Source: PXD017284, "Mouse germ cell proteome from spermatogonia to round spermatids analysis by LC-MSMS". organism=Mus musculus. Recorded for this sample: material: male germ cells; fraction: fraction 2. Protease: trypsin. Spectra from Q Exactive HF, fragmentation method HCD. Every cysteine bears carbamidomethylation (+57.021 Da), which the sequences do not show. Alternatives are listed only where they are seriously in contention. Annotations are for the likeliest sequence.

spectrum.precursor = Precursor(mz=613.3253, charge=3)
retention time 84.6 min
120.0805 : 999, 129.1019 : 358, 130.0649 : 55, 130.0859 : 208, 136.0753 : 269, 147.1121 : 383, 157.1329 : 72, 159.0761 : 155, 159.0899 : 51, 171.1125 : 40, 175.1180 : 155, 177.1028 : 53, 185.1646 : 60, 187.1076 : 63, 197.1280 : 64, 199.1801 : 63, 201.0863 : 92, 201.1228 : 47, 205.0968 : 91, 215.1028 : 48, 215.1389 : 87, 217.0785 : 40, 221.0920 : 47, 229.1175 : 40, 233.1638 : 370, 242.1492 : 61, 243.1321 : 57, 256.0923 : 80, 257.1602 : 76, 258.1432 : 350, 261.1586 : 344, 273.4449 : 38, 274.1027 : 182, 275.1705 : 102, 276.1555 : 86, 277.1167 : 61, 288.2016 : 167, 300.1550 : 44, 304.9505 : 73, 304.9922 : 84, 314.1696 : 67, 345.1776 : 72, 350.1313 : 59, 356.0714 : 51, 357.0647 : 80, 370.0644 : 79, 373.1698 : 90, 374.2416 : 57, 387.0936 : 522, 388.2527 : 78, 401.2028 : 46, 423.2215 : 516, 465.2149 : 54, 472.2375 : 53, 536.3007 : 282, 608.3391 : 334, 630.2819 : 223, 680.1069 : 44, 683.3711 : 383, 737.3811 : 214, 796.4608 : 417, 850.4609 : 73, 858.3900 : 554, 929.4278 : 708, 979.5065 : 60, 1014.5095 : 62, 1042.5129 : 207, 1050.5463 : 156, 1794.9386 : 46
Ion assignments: 147.1121 y1 +K, 276.1555 y2 +E, 423.2215 y3 +F, 536.3007 y4 +I, 683.3711 y5 +F, 796.4608 y6 +L, 630.2819 b5, 858.3900 b7 +LD, 929.4278 b8 +A, 465.2149 b8^2, 1042.5129 b9 +I, 129.1019 y1-18, 130.0859 y1-17, 258.1432 y2-18, 1014.5095 a9, 201.1228 internal LD-28, 215.1389 internal EL-28, 229.1175 internal LD, 233.1638 internal LF-28, 243.1321 internal EL, 261.1586 internal LF, 277.1167 internal FE, 300.1550 internal LDA, 374.2416 internal ILF, 120.0805 imm F
Best match: SQREELDAILFIFEK, 0.99
Molecular formula: C84H132N20O26; Error: -4.4 ppm; Intensity explained: 61%; Backbone bonds with an ion: 9 of 14; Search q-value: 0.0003; Protein: Ral GTPase-activating protein subunit alpha-1 (Ralgapa1, Q6GYP7); Organism: Mus musculus; Observed mass: 1836.954 Da; Residues whose order the peaks leave open: S1-E5, L6-D7